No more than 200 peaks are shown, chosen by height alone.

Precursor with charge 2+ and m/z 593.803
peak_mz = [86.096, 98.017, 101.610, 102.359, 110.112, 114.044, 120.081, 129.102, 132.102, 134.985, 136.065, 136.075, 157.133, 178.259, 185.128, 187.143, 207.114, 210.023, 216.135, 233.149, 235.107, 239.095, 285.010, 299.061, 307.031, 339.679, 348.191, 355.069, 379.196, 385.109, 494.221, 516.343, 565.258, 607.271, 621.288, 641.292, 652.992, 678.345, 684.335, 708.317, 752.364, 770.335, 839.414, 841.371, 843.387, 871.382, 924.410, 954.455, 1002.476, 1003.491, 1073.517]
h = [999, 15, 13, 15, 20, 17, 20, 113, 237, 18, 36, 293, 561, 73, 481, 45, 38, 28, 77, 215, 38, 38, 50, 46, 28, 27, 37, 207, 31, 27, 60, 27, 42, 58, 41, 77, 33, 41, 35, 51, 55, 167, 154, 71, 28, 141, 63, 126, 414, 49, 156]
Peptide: IAYSKDFETL
Reliability: high
Also possible: nothing close
Modifications: none
Chemical formula: C55H83N11O18
Monoisotopic mass: 1185.5918 Da
Share of listed intensity explained: 70%
Bond coverage: 6 of 9
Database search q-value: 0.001
Termini: one end was not made by the enzyme
Order not fixed by the main ion series: S4-D6, F7-E8
Fragment ions:
y1: 132.102
y2: 233.149
y7: 839.414
y8: 1002.476
y9: 1073.517
b2: 185.128
b3: 348.191
b6: 678.345
b6 2+: 339.679
b8: 954.455
a2: 157.133
internal-AY-CO: 207.114
internal-SK: 216.135
internal-AY: 235.107
internal-YSK: 379.196
internal-YSKD: 494.221
imm L/I: 86.096
imm F: 120.081
imm Y: 136.075

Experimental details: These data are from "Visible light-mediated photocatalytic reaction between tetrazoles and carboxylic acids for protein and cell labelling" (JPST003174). Sample details: material: glutathione S-transferase protein. Peptides were produced with trypsin as the protease. Fragmentation was done with HCD.